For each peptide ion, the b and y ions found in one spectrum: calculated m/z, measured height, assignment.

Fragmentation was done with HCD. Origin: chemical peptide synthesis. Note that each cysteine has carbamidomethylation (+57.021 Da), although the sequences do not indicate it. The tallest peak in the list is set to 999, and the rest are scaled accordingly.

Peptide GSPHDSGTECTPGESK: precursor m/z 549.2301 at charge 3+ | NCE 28
145.061, int 54 [b2]
147.113, int 18 [y1]
234.145, int 109 [y2]
259.134, int 241 [y5^2]
309.658, int 64 [y6^2]
363.187, int 9 [y3]
370.154, int 33 [b8^2]
379.172, int 14 [b4]
389.674, int 117 [y7^2]
420.209, int 61 [y4]
434.675, int 94 [b9^2]
454.195, int 23 [y8^2]
494.199, int 26 [b5]
504.719, int 15 [y9^2]
514.691, int 82 [b10^2]
517.262, int 999 [y5]
565.214, int 34 [b11^2]
581.231, int 18 [b6]
618.309, int 311 [y6]
634.259, int 11 [y12^2]
638.253, int 58 [b7]
739.301, int 137 [b8]
751.315, int 67 [y14^2]
778.340, int 345 [y7]
868.343, int 169 [b9]
907.383, int 66 [y8]
1028.374, int 36 [b10]
1129.422, int 37 [b11]

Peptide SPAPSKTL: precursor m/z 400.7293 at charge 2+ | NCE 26
132.102, int 46 [y1]
185.092, int 562 [b2]
233.150, int 54 [y2]
256.129, int 382 [b3]
273.168, int 157 [y5^2]
308.687, int 108 [y6^2]
335.182, int 24 [b7^2]
353.182, int 13 [b4]
357.213, int 557 [y7^2]
361.245, int 57 [y3]
448.277, int 70 [y4]
545.329, int 999 [y5]
568.309, int 37 [b6]
616.366, int 500 [y6]
669.357, int 35 [b7]
713.419, int 26 [y7]

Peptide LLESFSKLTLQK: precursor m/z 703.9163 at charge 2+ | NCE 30
147.113, int 317 [y1]
227.175, int 999 [b2]
275.171, int 210 [y2]
356.218, int 217 [b3]
388.255, int 156 [y3]
409.261, int 9 [y7^2]
443.250, int 118 [b4]
482.795, int 70 [y8^2]
489.303, int 251 [y4]
510.292, int 12 [b9^2]
526.311, int 364 [y9^2]
590.318, int 49 [b5]
590.832, int 942 [y10^2]
602.387, int 234 [y5]
630.864, int 11 [b11^2]
647.374, int 823 [y11^2]
677.350, int 37 [b6]
730.482, int 177 [y6]
805.445, int 72 [b7]
817.514, int 492 [y7]
918.529, int 121 [b8]
964.583, int 324 [y8]
1019.577, int 133 [b9]
1051.615, int 664 [y9]
1132.661, int 107 [b10]
1180.657, int 907 [y10]
1260.720, int 80 [b11]
1293.741, int 48 [y11]

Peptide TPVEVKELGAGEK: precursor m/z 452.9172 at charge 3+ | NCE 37
147.113, int 462 [y1]
199.108, int 206 [b2]
231.121, int 21 [y5^2]
276.155, int 97 [y2]
287.663, int 18 [y6^2]
298.176, int 108 [b3]
327.695, int 28 [b6^2]
333.177, int 388 [y3]
404.214, int 260 [y4]
416.232, int 199 [y8^2]
427.219, int 151 [b4]
461.235, int 999 [y5]
465.766, int 140 [y9^2]
526.287, int 52 [b5]
530.288, int 67 [y10^2]
574.320, int 630 [y6]
579.822, int 160 [y11^2]
628.348, int 27 [y12^2]
654.382, int 13 [b6]
703.362, int 563 [y7]
783.425, int 13 [b7]
831.457, int 375 [y8]
930.525, int 210 [y9]
1059.568, int 123 [y10]
1158.636, int 29 [y11]

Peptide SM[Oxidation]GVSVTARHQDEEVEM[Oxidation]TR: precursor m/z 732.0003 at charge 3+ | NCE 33
175.119, int 91 [y1]
235.075, int 419 [b2]
292.096, int 304 [b3]
391.165, int 108 [b4]
423.202, int 24 [y3]
643.301, int 21 [b12^2]
651.313, int 28 [y5]
723.326, int 112 [y11^2]
758.844, int 82 [y12^2]
780.356, int 26 [y6]
809.368, int 363 [y13^2]
858.902, int 217 [y14^2]
902.418, int 999 [y15^2]
909.398, int 116 [y7]
951.952, int 159 [y16^2]
980.463, int 794 [y17^2]
1024.425, int 29 [y8]

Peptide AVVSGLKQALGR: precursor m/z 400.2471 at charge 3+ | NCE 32
171.113, int 435 [b2]
175.119, int 129 [y1]
232.140, int 159 [y2]
270.181, int 26 [b3]
336.711, int 285 [y6^2]
345.224, int 156 [y3]
357.213, int 40 [b4]
393.253, int 70 [y7^2]
416.262, int 512 [y4]
421.764, int 226 [y8^2]
465.280, int 999 [y9^2]
514.814, int 530 [y10^2]
544.320, int 931 [y5]
564.348, int 38 [y11^2]
672.415, int 629 [y6]
783.472, int 7 [b8]
785.499, int 64 [y7]
842.521, int 205 [y8]
929.553, int 211 [y9]

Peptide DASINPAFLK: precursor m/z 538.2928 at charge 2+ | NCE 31
147.113, int 97 [y1]
187.071, int 488 [b2]
260.197, int 94 [y2]
274.103, int 339 [b3]
288.181, int 21 [y5^2]
345.203, int 34 [y6^2]
387.187, int 12 [b4]
407.265, int 157 [y3]
478.302, int 49 [y4]
575.355, int 868 [y5]
689.398, int 999 [y6]
802.482, int 330 [y7]
889.514, int 610 [y8]

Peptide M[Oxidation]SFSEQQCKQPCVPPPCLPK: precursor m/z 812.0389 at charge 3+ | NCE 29
147.113, int 85 [y1]
235.075, int 135 [b2]
244.166, int 124 [y2]
382.143, int 117 [b3]
404.723, int 171 [y7^2]
517.280, int 81 [y4]
582.799, int 108 [y10^2]
598.218, int 54 [b5]
614.333, int 64 [y5]
711.386, int 169 [y6]
808.439, int 999 [y7]
907.507, int 108 [y8]
1026.987, int 129 [y17^2]
1142.460, int 72 [b9]
1164.590, int 230 [y10]
1270.519, int 85 [b10]

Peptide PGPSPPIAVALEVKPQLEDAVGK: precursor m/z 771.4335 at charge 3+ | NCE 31
147.113, int 145 [y1]
155.081, int 345 [b2]
204.134, int 389 [y2]
252.134, int 34 [b3]
303.203, int 96 [y3]
339.166, int 352 [b4]
374.240, int 185 [y4]
436.219, int 93 [b5]
478.756, int 280 [y9^2]
489.267, int 93 [y5]
542.803, int 101 [y10^2]
592.338, int 85 [y11^2]
618.309, int 38 [y6]
646.356, int 140 [b7]
656.859, int 56 [y12^2]
713.401, int 56 [y13^2]
717.393, int 189 [b8]
731.393, int 100 [y7]
748.920, int 78 [y14^2]
791.454, int 128 [b16^2]
798.454, int 42 [y15^2]
816.461, int 165 [b9]
833.972, int 143 [y16^2]
887.499, int 144 [b10]
939.041, int 356 [y18^2]
956.505, int 999 [y9]
987.567, int 976 [y19^2]
1000.583, int 93 [b11]
1031.083, int 190 [y20^2]
1079.609, int 82 [y21^2]
1084.600, int 189 [y10]
1108.120, int 178 [y22^2]
1129.625, int 177 [b12]
1183.668, int 84 [y11]
1228.694, int 106 [b13]
1312.711, int 74 [y12]
1425.795, int 82 [y13]

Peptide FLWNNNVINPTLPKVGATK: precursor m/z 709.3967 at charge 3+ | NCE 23
147.113, int 29 [y1]
261.160, int 367 [b2]
350.721, int 52 [y7^2]
407.263, int 23 [y8^2]
447.239, int 108 [b3]
506.314, int 246 [y10^2]
561.282, int 63 [b4]
563.335, int 161 [y11^2]
619.877, int 316 [y12^2]
669.411, int 108 [y13^2]
675.325, int 57 [b5]
700.435, int 190 [y7]
726.433, int 118 [y14^2]
783.454, int 255 [y15^2]
840.476, int 610 [y16^2]
875.986, int 52 [b15^2]
888.436, int 91 [b7]
933.515, int 999 [y17^2]
1001.520, int 41 [b8]
1011.620, int 128 [y10]
1115.563, int 27 [b9]
1125.663, int 28 [y11]